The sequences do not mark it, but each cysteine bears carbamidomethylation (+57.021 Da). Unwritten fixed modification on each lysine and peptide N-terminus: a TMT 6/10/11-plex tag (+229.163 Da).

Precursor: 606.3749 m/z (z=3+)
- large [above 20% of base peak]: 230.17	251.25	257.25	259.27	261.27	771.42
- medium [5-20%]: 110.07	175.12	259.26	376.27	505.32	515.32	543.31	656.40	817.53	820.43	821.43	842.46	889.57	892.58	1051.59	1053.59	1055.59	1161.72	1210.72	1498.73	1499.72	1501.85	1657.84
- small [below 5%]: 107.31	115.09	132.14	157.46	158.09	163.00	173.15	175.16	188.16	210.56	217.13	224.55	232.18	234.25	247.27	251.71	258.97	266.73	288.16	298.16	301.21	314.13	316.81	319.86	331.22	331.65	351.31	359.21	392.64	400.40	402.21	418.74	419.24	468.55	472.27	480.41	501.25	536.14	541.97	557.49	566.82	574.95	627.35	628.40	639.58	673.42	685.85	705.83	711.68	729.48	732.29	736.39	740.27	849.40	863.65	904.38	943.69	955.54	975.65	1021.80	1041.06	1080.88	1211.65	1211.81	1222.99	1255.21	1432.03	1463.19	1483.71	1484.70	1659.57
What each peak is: 230.17 = intact tag, 301.21 = b1, 376.27 = y1, 472.27 = b4, 505.32 = y2, 515.32 = a5, 543.31 = b5, 656.40 = b6, 673.42 = y8^2, 771.42 = b7, 842.46 = b8, 955.54 = b9, 975.65 = y4, 1161.72 = y6
Candidates, best first:
- AGGGALN(deam)ALKEK	90%
Mods: deamidation on N7; Elemental formula: C72[13C]12H144N17[15N]3O23; Monoisotopic mass: 1816.1027 Da; Backbone bonds with an ion: 9 of 11; Source protein: Tropomyosin (MGAL_10B038529, A0A8B6F9E9); Protein positions: 5-16; Order not shown by the fragments: none

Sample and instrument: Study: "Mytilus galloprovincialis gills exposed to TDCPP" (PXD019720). The sample comes from Mytilus galloprovincialis. Sample details: run type: fraction series; material: gills; mixed conditions: control, solvent control (acetone) and TDCPP 10 µg/L at 7 and 28 days; extract: high pH reversed-phase peptide fraction; fraction: fraction 5. For digestion, trypsin was used. Mass spectrometer: LTQ Orbitrap Elite.